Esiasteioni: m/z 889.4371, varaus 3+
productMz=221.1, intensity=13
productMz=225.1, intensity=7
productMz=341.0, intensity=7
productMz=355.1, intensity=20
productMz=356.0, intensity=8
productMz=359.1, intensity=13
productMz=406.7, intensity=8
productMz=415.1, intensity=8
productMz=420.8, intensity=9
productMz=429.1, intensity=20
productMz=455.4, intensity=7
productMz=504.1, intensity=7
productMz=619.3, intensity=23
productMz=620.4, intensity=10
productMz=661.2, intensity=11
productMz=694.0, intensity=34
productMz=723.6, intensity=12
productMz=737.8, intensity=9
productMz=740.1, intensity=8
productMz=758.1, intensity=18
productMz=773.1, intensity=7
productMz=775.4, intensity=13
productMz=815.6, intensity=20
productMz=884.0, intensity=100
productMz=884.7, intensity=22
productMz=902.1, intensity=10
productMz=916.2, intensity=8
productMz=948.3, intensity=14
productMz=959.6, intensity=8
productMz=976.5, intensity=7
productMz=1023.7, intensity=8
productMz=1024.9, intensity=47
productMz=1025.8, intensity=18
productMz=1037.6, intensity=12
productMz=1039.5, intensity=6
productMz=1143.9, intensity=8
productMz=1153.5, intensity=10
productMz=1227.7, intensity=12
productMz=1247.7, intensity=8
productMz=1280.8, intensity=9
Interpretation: VSSATFRPVIRGDKDESSDGGMAQR 0.60
Observed mass: 2665.289 Da
What each peak is:
* 1024.9 = b19++
* 694.0 = b13++
* 619.3 = y6
* 815.6 = b15++
* 758.1 = b14++
* 1037.6 = y10
* 902.1 = y17-H2O++
* 620.4 = y6 isotope
* 1280.8 = y12
* 959.6 = y18++

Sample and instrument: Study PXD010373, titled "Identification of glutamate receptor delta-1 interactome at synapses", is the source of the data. Biological source: Mus musculus. Sample details: strain: Swiss; material: brain synaptic membrane fraction; time: postnatal day 15; extract: immunoprecipitation, on-bead tryptic digest. For digestion, trypsin was used. For these measurements the instrument was Orbitrap Fusion Lumos and fragmentation was done by HCD. Fragments were measured at unit resolution, so match them within 0.5 m/z.